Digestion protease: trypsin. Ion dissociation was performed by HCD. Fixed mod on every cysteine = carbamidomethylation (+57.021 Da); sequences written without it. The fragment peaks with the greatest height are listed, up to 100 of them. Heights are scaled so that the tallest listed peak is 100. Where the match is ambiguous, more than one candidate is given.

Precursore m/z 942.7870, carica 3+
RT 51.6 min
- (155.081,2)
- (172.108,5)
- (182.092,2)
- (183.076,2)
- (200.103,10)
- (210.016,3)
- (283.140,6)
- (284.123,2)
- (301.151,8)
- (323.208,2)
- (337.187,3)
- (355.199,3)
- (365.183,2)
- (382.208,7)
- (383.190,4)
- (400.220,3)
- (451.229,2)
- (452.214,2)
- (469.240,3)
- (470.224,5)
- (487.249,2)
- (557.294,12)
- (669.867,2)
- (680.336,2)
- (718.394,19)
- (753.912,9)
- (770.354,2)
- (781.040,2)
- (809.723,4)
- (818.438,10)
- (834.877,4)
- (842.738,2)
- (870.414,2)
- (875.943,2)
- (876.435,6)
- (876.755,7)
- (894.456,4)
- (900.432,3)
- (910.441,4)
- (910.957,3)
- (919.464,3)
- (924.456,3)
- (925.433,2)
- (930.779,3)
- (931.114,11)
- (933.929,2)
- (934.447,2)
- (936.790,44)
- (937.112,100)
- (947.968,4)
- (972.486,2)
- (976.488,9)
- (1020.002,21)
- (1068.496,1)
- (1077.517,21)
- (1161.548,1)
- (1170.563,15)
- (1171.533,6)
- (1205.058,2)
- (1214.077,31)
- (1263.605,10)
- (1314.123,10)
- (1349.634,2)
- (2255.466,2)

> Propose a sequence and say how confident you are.
* QATVSWDSGGSDEAPPKPSRPGYPSPR: 99%

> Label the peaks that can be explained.
155.081 is int PG; 172.108 is a2; 182.092 is b2-H2O; 183.076 is b2-NH3; 200.103 is b2; 283.140 is b3-H2O; 284.123 is b3-NH3; 301.151 is b3; 323.208 is int PPK; 382.208 is b4-H2O; 383.190 is b4-NH3; 400.220 is b4; 469.240 is b5-H2O; 470.224 is b5-NH3; 487.249 is b5; 557.294 is y10^2+; 669.867 is y12^2+; 718.394 is y13^2+; 753.912 is y14^2+; 770.354 is b7-H2O; 818.438 is y15^2+; 842.738 is y24^3+; 875.943 is y16^2+; 910.957 is y17-NH3^2+; 919.464 is y17^2+; 936.790 is precursor-H2O^3+; 937.112 is precursor-NH3^3+; 947.968 is y18^2+; 976.488 is y19^2+; 1020.002 is y20^2+; 1077.517 is y21^2+; 1161.548 is y22-H2O^2+; 1170.563 is y22^2+; 1205.058 is y23-H2O^2+; 1214.077 is y23^2+; 1263.605 is y24^2+; 1314.123 is y25^2+; 1349.634 is y26^2+